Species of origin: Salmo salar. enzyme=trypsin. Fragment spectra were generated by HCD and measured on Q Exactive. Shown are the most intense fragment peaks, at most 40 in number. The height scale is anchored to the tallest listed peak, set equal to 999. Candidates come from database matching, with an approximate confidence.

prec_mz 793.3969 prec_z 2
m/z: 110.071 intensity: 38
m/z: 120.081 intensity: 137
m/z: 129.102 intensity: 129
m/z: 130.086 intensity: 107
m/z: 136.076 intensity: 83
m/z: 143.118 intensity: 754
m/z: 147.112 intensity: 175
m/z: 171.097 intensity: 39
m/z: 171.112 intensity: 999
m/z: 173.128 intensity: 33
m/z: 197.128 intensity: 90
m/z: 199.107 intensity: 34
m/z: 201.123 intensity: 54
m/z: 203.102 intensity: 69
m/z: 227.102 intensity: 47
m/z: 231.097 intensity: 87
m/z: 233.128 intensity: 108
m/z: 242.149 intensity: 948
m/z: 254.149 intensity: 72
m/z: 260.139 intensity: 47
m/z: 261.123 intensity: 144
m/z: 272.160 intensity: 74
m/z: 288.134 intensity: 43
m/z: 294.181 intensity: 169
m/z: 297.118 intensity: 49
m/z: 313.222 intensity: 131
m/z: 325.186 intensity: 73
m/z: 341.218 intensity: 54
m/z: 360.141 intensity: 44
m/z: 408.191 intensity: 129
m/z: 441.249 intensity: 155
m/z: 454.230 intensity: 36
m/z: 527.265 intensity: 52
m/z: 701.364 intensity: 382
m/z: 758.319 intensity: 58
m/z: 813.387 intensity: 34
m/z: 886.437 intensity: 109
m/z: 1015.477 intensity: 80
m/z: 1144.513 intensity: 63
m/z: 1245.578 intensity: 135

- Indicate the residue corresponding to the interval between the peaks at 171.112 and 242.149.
  Delta = 71.037; match: alanine (A) (residue mass 71.037).

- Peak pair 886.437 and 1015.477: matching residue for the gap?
  The difference is 129.040, which corresponds to glutamate (E), residue mass 129.043.

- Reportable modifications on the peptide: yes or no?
  Negative.

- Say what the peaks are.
  147.112 -> y1, 294.181 -> y2, 441.249 -> y3, 701.364 -> y5, 886.437 -> y7, 1015.477 -> y8, 1245.578 -> y10, 171.112 -> b2, 242.149 -> b3, 341.218 -> b4, 129.102 -> y1-H2O, 130.086 -> y1-NH3, 143.118 -> a2, 313.222 -> a4, 173.128 -> VT-CO internal, 201.123 -> VT internal, 203.102 -> TE-CO internal, 231.097 -> TE internal, 233.128 -> PY-CO internal, 254.149 -> AVT-H2O internal, 261.123 -> PY internal, 272.160 -> AVT internal, 360.141 -> TEE internal, 408.191 -> PYF internal, 120.081 -> imm(F), 136.076 -> imm(Y)

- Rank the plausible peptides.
  * AVAVTEEGQPYFFK (prob. 0.99)

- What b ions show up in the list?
  b2, b3 and b4.